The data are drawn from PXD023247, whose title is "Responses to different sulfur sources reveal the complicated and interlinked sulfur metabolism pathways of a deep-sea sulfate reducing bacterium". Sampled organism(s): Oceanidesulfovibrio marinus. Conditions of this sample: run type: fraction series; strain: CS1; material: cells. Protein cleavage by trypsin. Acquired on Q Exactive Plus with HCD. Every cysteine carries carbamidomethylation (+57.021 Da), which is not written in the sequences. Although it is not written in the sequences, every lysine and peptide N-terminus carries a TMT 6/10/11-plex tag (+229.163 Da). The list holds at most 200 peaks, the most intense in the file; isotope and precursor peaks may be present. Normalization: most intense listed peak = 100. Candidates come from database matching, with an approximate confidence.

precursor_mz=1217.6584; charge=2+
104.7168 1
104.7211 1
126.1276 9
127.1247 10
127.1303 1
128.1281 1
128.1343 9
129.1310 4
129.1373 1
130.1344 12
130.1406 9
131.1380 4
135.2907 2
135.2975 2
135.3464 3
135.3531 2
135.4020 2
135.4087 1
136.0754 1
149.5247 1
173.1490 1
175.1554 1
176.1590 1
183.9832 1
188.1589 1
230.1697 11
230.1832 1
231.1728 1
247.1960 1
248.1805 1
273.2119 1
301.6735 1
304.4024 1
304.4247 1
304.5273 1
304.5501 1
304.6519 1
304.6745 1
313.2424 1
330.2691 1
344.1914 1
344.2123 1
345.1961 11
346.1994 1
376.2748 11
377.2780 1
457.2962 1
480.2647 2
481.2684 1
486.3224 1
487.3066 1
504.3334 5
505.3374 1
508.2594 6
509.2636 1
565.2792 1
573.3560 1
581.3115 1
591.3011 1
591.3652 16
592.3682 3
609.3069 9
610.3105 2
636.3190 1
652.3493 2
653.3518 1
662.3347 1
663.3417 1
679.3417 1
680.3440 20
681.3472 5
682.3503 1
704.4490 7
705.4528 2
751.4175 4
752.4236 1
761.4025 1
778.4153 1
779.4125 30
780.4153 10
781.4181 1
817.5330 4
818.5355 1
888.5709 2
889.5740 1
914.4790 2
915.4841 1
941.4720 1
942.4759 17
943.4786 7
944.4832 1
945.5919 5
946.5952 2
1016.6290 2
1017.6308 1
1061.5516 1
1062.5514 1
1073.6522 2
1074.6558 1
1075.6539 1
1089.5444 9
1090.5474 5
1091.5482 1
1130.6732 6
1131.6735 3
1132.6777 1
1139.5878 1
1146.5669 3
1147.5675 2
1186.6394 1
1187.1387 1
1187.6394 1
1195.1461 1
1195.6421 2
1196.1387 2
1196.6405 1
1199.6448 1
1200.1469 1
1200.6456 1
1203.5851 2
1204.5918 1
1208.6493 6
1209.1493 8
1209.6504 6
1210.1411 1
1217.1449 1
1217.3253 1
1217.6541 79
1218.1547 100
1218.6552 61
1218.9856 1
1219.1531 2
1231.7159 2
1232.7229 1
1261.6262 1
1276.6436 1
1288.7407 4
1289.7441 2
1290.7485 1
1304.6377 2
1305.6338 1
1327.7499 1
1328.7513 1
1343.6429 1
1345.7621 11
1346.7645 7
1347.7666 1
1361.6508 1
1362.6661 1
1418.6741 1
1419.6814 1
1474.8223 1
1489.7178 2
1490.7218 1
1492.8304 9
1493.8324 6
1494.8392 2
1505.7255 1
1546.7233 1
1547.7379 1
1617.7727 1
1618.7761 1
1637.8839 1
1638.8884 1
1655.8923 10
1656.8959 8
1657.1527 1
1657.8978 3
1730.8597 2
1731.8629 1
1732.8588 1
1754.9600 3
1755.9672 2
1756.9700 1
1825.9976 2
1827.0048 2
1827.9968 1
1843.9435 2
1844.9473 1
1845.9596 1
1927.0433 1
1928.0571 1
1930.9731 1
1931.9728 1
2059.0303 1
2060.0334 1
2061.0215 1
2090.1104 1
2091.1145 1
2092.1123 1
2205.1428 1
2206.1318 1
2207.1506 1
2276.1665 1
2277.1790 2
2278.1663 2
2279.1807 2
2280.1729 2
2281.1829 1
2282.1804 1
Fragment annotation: y(1) +K (376.2748) | y(2) +Q (504.3334) | y(3) +S (591.3652) | y(4) +L (704.4490) | y(5) +L (817.5330) | y(6) +A (888.5709) | y(7) +G (945.5919) | y(8) +A (1016.6290) | y(9) +G (1073.6522) | y(10) +G (1130.6732) | y(11) +T (1231.7159) | y(12) +G (1288.7407) | y(13) +G (1345.7621) | y(14) +F (1492.8304) | y(15) +Y (1655.8923) | y(16) +V (1754.9600) | y(17) +A (1825.9976) | y(18) +T (1927.0433) | y(19) +Y (2090.1104) | b(1) +D (345.1961) | b(2) +Y (508.2594) | b(3) +T (609.3069) | b(4) +A (680.3440) | b(5) +V (779.4125) | b(6) +Y (942.4759) | b(7) +F (1089.5444) | b(8) +G (1146.5669) | b(9) +G (1203.5851) | b(10) +T (1304.6377) | b(11) +G (1361.6508) | b(12) +G (1418.6741) | b(13) +A (1489.7178) | b(14) +G (1546.7233) | b(15) +A (1617.7727) | b(16) +L (1730.8597) | b(17) +L (1843.9435) | b(18) +S (1930.9731) | b(19) +Q (2059.0303) | y(2)-H2O (486.3224) | y(2)-NH3 (487.3066) | y(3)-H2O (573.3560) | y(13)-H2O (1327.7499) | y(14)-H2O (1474.8223) | y(15)-H2O (1637.8839) | b(3)-H2O (591.3011) | b(4)-H2O (662.3347) | b(5)-H2O (761.4025) | b(11)-H2O (1343.6429) | a(2) (480.2647) | a(3) (581.3115) | a(4) (652.3493) | a(5) (751.4175) | a(6) (914.4790) | a(7) (1061.5516) | a(10) (1276.6436) | parent-H2O++ (1208.6493) | parent++ (1217.6541) | immonium Y (136.0754) | whole tag (230.1697) | reporter ion (126.1276) | reporter ion (127.1247) | reporter ion (127.1303) | reporter ion (128.1281) | reporter ion (128.1343) | reporter ion (129.1310) | reporter ion (129.1373) | reporter ion (130.1344) | reporter ion (130.1406) | reporter ion (131.1380) | whole tag iso1 (231.1728) | b(1) iso1 (346.1994) | y(1) iso1 (377.2780) | a(2) iso1 (481.2684) | y(2) iso1 (505.3374) | b(2) iso1 (509.2636) | y(3) iso1 (592.3682) | b(3) iso1 (610.3105) | a(4) iso1 (653.3518) | b(4)-H2O iso1 (663.3417) | b(4) iso1 (681.3472) | b(4) iso2 (682.3503) | y(4) iso1 (705.4528) | a(5) iso1 (752.4236) | b(5) iso1 (780.4153) | b(5) iso2 (781.4181) | y(5) iso1 (818.5355) | y(6) iso1 (889.5740) | a(6) iso1 (915.4841) | b(6) iso1 (943.4786) | b(6) iso2 (944.4832) | y(7) iso1 (946.5952) | y(8) iso1 (1017.6308) | a(7) iso1 (1062.5514) | y(9) iso1 (1074.6558) | y(9) iso2 (1075.6539) | b(7) iso1 (1090.5474) | b(7) iso2 (1091.5482) | y(10) iso1 (1131.6735) | y(10) iso2 (1132.6777) | b(8) iso1 (1147.5675) | b(9) iso1 (1204.5918) | parent-H2O++ iso1 (1209.1493) | parent-H2O++ iso2 (1209.6504) | parent++ iso1 (1218.1547) | parent++ iso2 (1218.6552) | parent++ iso3 (1219.1531) | y(11) iso1 (1232.7229) | y(12) iso1 (1289.7441) | y(12) iso2 (1290.7485) | b(10) iso1 (1305.6338) | y(13)-H2O iso1 (1328.7513) | y(13) iso1 (1346.7645) | y(13) iso2 (1347.7666) | b(12) iso1 (1419.6814) | b(13) iso1 (1490.7218) | y(14) iso1 (1493.8324) | y(14) iso2 (1494.8392) | b(14) iso1 (1547.7379) | b(15) iso1 (1618.7761) | y(15)-H2O iso1 (1638.8884) | y(15) iso1 (1656.8959) | y(15) iso2 (1657.8978) | b(16) iso1 (1731.8629) | b(16) iso2 (1732.8588) | y(16) iso1 (1755.9672) | y(16) iso2 (1756.9700) | y(17) iso1 (1827.0048) | y(17) iso2 (1827.9968) | b(17) iso1 (1844.9473) | b(17) iso2 (1845.9596) | y(18) iso1 (1928.0571) | b(18) iso1 (1931.9728) | b(19) iso1 (2060.0334) | b(19) iso2 (2061.0215) | y(19) iso1 (2091.1145) | y(19) iso2 (2092.1123)
Peptide call: DYTAVYFGGTGGAGALLSQK (firm, 99%)
Modifications: only the fixed ones | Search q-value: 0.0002 | Protein match: Fe-S-containing hydro-lyase (DQK91_19505, A0A6P1ZCN0) | Location: 116-135 | Organism: Oceanidesulfovibrio marinus | Residues the ladder does not order: none